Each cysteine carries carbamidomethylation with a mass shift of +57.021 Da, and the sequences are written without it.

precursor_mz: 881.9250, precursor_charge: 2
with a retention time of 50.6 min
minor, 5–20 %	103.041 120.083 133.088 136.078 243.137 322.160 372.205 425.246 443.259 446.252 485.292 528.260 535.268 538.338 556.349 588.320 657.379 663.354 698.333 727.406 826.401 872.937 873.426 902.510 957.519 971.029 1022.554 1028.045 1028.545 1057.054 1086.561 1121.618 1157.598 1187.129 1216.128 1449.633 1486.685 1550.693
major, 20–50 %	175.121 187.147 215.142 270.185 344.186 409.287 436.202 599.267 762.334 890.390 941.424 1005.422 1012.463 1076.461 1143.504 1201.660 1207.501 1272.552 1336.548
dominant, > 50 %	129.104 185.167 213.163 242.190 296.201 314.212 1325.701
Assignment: VITIEMADQYYNM[Oxidation]R
Conf.: 99%
Formula: C76H119N19O25S2; Matched intensity: 61%; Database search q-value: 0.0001; Protein: Peptidase T (pepT, A0A1D2LGF3); Position in protein: 310-323; Protein's organism: Brochothrix thermosphacta; Neutral mass: 1761.835 Da
Peak annotations:
175.121  y1+
322.160  y2+
436.202  y3+
599.267  y4+
762.334  y5+
890.390  y6+
1005.422  y7+
1076.461  y8+
1207.501  y9+
1336.548  y10+
1449.633  y11+
1550.693  y12+
213.163  b2+
314.212  b3+
372.205  y3-CH4SO+
535.268  y4-CH4SO+
698.333  y5-CH4SO+
941.424  y7-CH4SO+
1012.463  y8-CH4SO+
1143.504  y9-CH4SO+
1272.552  y10-CH4SO+
1486.685  y12-CH4SO+
296.201  b3-H2O+
409.287  b4-H2O+
185.167  a2+
187.147  int IT-CO
215.142  int IT
243.137  int IE
344.186  int TIE
136.078  Imm-Y

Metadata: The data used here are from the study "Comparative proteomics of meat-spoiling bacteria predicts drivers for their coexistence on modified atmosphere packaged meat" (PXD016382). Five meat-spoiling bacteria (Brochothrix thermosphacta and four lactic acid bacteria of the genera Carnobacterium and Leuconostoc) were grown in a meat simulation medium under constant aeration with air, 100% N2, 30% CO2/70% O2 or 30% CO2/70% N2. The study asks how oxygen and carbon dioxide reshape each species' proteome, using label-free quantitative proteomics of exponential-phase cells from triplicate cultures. The protein sample was treated with trypsin for digestion. Fragmentation by HCD; spectra measured on Q Exactive HF-X.